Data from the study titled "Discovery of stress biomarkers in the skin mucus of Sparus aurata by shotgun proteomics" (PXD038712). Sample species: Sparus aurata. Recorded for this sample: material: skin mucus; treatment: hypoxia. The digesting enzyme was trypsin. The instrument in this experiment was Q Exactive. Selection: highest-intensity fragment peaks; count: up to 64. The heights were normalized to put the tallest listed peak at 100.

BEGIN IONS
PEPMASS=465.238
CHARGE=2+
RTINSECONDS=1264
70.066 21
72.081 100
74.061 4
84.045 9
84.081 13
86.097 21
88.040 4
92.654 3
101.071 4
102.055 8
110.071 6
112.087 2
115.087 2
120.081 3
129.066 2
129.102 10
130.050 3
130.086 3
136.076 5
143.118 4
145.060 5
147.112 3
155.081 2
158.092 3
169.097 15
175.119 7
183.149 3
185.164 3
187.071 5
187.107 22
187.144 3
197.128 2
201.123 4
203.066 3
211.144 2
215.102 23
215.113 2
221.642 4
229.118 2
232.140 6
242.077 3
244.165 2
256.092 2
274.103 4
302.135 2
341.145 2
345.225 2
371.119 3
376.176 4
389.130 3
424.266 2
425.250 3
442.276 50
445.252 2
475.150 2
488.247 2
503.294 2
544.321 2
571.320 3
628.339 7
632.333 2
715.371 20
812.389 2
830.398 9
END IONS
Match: VDSGEPIGR [0.99]
Mods: none
Monoisotopic mass: 928.4614 Da
Explained intensity: 75%
Backbone bonds with an ion: 8 of 8
Measured neutral mass: 928.461 Da
Order taken from the database: none
Marked peaks: [(175.119, "y1"), (232.140, "y2"), (345.225, "y3"), (442.276, "y4"), (221.642, "y4++"), (571.320, "y5"), (628.339, "y6"), (715.371, "y7"), (830.398, "y8"), (215.102, "b2"), (302.135, "b3"), (158.092, "y1-NH3"), (215.113, "y2-NH3"), (424.266, "y4-H2O"), (425.250, "y4-NH3"), (812.389, "y8-H2O"), (341.145, "b4-H2O"), (187.107, "a2"), (145.060, "int. SG"), (183.149, "int. PI-CO"), (187.071, "int. GE"), (203.066, "int. DS"), (211.144, "int. PI"), (256.092, "int. SGE-H2O"), (274.103, "int. SGE"), (389.130, "int. DSGE"), (70.066, "immonium P"), (72.081, "immonium V"), (84.045, "immonium E-H2O"), (86.097, "immonium L/I"), (88.040, "immonium D"), (102.055, "immonium E"), (112.087, "immonium R-NH3")]